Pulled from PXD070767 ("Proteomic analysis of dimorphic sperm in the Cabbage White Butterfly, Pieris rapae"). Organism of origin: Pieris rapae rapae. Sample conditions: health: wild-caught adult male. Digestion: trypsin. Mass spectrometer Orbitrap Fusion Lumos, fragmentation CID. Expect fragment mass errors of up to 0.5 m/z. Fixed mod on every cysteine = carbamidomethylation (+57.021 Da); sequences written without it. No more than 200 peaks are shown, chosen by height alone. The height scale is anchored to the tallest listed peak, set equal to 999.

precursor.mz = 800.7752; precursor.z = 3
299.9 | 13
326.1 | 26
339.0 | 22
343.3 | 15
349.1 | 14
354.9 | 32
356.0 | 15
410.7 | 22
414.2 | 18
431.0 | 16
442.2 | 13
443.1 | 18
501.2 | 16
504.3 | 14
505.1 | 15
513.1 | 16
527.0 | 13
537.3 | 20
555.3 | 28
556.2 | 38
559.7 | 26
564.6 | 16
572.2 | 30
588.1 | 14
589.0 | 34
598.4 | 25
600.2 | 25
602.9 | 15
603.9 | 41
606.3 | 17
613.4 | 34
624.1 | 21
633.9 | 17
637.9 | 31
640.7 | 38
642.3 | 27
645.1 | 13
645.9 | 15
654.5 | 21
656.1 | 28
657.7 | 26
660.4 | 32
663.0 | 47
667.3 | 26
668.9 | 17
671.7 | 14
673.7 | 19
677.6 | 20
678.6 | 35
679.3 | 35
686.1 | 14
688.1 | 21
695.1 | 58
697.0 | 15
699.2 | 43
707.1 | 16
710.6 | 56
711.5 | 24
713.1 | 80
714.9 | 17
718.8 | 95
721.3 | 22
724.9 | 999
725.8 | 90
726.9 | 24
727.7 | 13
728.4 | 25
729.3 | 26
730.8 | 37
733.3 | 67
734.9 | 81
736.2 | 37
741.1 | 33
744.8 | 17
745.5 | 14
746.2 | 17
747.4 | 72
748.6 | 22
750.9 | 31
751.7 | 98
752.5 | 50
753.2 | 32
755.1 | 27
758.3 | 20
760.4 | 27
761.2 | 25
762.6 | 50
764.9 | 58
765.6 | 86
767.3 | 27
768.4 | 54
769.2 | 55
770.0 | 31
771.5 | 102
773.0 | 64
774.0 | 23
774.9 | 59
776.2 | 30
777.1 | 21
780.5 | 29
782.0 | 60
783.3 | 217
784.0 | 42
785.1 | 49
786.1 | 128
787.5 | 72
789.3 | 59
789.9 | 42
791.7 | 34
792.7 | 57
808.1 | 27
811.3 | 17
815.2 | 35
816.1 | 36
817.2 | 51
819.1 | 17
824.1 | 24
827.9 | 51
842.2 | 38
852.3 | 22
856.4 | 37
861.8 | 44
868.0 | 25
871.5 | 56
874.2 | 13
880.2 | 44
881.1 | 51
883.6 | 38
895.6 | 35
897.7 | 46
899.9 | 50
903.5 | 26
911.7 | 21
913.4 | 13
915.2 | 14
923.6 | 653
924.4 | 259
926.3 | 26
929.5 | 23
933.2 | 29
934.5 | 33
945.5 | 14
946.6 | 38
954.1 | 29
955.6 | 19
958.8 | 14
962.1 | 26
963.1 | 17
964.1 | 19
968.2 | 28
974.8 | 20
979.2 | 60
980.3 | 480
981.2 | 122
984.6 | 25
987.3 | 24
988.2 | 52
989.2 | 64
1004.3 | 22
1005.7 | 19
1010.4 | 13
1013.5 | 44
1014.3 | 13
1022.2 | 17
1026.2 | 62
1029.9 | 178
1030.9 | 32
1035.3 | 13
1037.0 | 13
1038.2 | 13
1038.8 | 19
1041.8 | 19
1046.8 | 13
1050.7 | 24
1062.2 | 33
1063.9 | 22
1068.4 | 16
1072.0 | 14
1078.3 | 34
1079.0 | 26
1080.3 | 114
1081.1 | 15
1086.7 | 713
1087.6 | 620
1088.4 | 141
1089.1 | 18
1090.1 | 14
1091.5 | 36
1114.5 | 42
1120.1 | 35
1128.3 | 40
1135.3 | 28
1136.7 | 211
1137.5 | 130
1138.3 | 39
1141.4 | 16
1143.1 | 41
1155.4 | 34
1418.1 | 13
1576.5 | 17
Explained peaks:
y15++: 923.6
y16++: 980.3
y17++: 1029.9
y18++: 1086.7
y19++: 1136.7
b5: 555.3
b7: 771.5
b9: 1013.5
Candidate: KVDVLSEELLPYIIAEQERR
Certainty: near certain, 99%
Modified residues: none; Elemental formula: C107H178N28O34; Share of listed intensity explained: 22%; Bonds covered: 7 of 19; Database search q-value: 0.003; Measured neutral mass: 2399.304 Da; Stretches of unproven order: S6-E7, E8-L9, L10-R20